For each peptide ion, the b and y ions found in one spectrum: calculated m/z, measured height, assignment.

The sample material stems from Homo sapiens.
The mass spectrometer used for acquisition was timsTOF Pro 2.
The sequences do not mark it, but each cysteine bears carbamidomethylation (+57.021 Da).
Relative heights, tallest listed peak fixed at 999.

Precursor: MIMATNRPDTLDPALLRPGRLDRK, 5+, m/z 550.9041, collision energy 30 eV
1. 303.2139|394 y2
2. 376.1723|598 b3
3. 555.8464|897 y9²⁺
4. 680.3234|525 b12²⁺
5. 696.4333|999 y12²⁺
6. 841.5002|671 y7
7. 967.0526|795 y17²⁺
8. 1167.1327|66 b21²⁺

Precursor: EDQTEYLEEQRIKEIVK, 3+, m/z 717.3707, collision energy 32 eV
1. 245.0768|45 b2
2. 246.1812|140 y2
3. 373.1354|615 b3
4. 474.1831|366 b4
5. 571.8482|420 y9²⁺
6. 636.3695|732 y10²⁺
7. 774.4432|118 y12²⁺
8. 838.9645|307 y13²⁺
9. 879.3730|298 b7
10. 885.5880|99 y7
11. 889.4883|732 y14²⁺
12. 952.9655|407 b15²⁺
13. 953.5176|366 y15²⁺
14. 1002.4996|782 b16²⁺
15. 1011.0311|999 y16²⁺

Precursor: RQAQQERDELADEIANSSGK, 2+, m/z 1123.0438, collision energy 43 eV
1. 484.2627|980 b4
2. 920.4319|826 y9
3. 1012.4919|922 b8
4. 1104.5531|394 y11
5. 1233.5957|999 y12
6. 1325.6556|596 b11
7. 1348.6227|682 y13

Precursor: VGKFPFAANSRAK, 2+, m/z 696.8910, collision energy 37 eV
1. 285.1921|347 b3
2. 432.2605|377 b4
3. 529.3133|111 b5
4. 646.3631|240 y6
5. 747.4188|497 b7
6. 818.4559|403 b8
7. 864.4686|463 y8
8. 961.5214|999 y9
9. 1108.5898|575 y10

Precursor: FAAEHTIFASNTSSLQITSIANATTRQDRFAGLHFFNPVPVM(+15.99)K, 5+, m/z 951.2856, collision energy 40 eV
1. 294.1482|525 y2
2. 459.2294|411 b8²⁺
3. 490.2694|999 y4
4. 547.7888|422 y9²⁺
5. 556.2514|611 b5
6. 645.8093|605 b12²⁺
7. 657.2991|554 b6
8. 732.8413|925 b14²⁺
9. 770.3832|297 b7
10. 800.4335|331 y7
11. 917.4516|325 b8
12. 947.5019|360 y8
13. 988.4887|177 b9
14. 1003.9945|662 b19²⁺
15. 1060.5366|594 b20²⁺
16. 1153.0765|691 b22²⁺
17. 1189.5636|314 b11
18. 1281.6554|525 y22²⁺

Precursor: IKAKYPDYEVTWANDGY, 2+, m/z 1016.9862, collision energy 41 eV
1. 242.1863|999 b2
2. 441.3184|482 b4
3. 468.1725|544 y4
4. 539.2096|652 y5
5. 604.3817|333 b5
6. 725.2889|442 y6
7. 816.4614|673 b7
8. 826.3366|530 y7
9. 925.4050|415 y8
10. 979.5247|75 b8
11. 1054.4476|320 y9
12. 1108.5674|211 b9
13. 1207.6357|279 b10
14. 1217.5110|544 y10
15. 1308.6835|374 b11
16. 1494.7627|299 b12
17. 1592.6539|469 y13

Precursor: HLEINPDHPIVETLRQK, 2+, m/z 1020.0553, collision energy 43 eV
1. 493.2769|777 b4
2. 607.3198|465 b5
3. 645.4042|166 y5
4. 819.3995|472 b7
5. 873.5153|458 y7
6. 956.4584|673 b8
7. 1220.7109|673 y10
8. 1394.7063|999 b12
9. 1432.7906|409 y12

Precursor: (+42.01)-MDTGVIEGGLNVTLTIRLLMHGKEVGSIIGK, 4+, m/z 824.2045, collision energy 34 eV
1. 289.0853|336 b2
2. 390.1329|446 b3
3. 447.1544|999 b4
4. 546.2228|614 b5
5. 659.3069|465 b6
6. 788.3495|412 b7
7. 876.0217|359 y16²⁺
8. 1033.6113|359 y19²⁺
9. 1083.1455|324 y20²⁺
10. 1124.6422|42 y11
11. 1255.6827|156 y12
12. 1318.2518|191 y25²⁺

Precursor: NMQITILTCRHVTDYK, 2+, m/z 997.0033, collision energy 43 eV
1. 310.1761|999 y2
2. 374.1493|763 b3
3. 526.2507|745 y4
4. 588.2810|309 b5
5. 918.4792|500 y7
6. 1179.5575|536 y9
7. 1506.7733|554 y12
8. 1619.8574|472 y13
9. 1683.8306|82 b14

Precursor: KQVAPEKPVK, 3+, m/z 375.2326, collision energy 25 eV
1. 246.1812|579 y2
2. 343.2340|829 y3
3. 349.2158|611 y6²⁺
4. 356.2292|617 b3
5. 384.7343|696 y7²⁺
6. 427.2664|680 b4
7. 471.3289|303 y4
8. 489.2926|999 b9²⁺
9. 600.3715|547 y5
10. 653.3617|473 b6
11. 697.4243|414 y6
12. 768.4614|351 y7
13. 781.4567|393 b7